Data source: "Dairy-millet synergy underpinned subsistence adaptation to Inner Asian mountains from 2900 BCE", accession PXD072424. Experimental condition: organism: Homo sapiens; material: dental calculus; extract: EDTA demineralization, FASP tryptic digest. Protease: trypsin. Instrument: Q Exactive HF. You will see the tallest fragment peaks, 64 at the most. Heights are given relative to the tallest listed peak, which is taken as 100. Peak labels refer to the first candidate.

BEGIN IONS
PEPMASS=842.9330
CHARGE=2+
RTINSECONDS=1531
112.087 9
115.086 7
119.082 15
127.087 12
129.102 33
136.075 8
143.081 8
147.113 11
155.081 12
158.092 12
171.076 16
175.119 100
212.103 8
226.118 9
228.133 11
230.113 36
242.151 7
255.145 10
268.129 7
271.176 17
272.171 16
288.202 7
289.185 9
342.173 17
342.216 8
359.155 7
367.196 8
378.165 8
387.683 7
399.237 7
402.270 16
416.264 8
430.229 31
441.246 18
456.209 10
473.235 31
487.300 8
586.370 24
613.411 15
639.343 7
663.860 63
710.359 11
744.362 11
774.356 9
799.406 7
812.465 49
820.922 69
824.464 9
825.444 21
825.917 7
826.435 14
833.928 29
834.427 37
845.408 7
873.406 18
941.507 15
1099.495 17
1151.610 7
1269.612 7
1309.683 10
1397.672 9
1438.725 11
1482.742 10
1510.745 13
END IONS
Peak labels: y1 +R (175.119) | y2 +L (288.202) | y4 +GA (416.264) | y5 +A (487.300) | y6 +V (586.370) | y8 +PE (812.465) | y9 +Q(deam) (941.507) | y13(2+) (663.860) | b2 +TQ (230.113) | b3 +E (359.155) | b7 (744.362) | b8 +Q(deam) (873.406) | b10 +PE (1099.495) | b12 +VA (1269.612) | b14 +GA (1397.672) | b15 +L (1510.745) | y1-NH3 (158.092) | y2-NH3 (271.176) | y3-NH3 (342.216) | y4-NH3 (399.237) | y11-NH3 (1151.610) | y13-NH3 (1309.683) | y14-NH3 (1438.725) | b2-H2O (212.103) | a8 (845.408) | precursor-H2O(2+) (833.928) | precursor-NH3(2+) (834.427) | int. VAG (228.133) | int. GAL (242.151) | imm(R-NH3) (112.087)
Best match: TQEGTARQ(deam)PEVAGALR
Reliability: 99%
Runners-up: nothing close
PTMs: deamidation on Q8
Formula: C69H117N23O26
Monoisotopic mass: 1683.8540 Da
Error: -1.5 ppm
Intensity explained: 53%
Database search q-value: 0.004
Order not shown by the fragments: T1-Q2, G4-R7, P9-E10, G13-A14